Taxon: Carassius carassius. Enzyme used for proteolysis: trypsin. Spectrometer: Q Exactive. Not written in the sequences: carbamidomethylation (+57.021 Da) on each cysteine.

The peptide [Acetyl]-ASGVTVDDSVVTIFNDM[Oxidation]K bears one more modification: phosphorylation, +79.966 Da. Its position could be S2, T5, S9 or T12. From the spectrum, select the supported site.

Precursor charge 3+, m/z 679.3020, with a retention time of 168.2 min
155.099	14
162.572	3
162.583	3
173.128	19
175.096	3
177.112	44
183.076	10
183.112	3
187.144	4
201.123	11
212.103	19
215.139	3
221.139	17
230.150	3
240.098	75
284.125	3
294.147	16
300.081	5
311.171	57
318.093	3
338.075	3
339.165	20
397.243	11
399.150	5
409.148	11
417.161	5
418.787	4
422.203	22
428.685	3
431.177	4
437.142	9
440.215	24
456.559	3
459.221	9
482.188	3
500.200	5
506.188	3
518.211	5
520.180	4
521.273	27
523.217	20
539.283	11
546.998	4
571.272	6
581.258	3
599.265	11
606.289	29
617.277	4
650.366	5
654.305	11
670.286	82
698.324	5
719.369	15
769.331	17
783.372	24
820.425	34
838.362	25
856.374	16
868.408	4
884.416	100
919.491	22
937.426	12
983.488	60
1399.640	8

Modification site S2, peptide [Acetyl]-AS[Phospho]GVTVDDSVVTIFNDM[Oxidation]K. Compatible with b3 at 338.075 and b4 at 437.142: S2. Not compatible: T5. Localization to S2 is in line with b3 at 338.075, b4 at 437.142 and y12 at 1399.640; localization to S9 is not. A fit to b4 at 437.142, y7 at 884.416 and y8 at 983.488 is obtained with S2 and not with T12.

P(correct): 99%
Interpreted peaks:
mz,ion
884.416,y7
670.286,y5
240.098,b3-98
983.488,y8
606.289,y5-64
783.372,y6
440.215,b5-98
919.491,y8-64
339.165,b4-98
523.217,y4
173.128,internal VT-28
769.331,b8-98
856.374,b9-98
294.147,y2
719.369,y6-64
201.123,internal VT
539.283,b6-98
654.305,b7-98
409.148,a4
183.076,b2-98
459.221,y4-64
437.142,b4
1399.640,y12
417.161,internal VDDS
300.081,internal DDS-18
520.180,b5-18
187.144,internal TI-28
431.177,internal TVDD
230.150,y2-64
338.075,b3
506.188,y4-17
318.093,internal DDS
215.139,internal TI
183.112,internal VT-18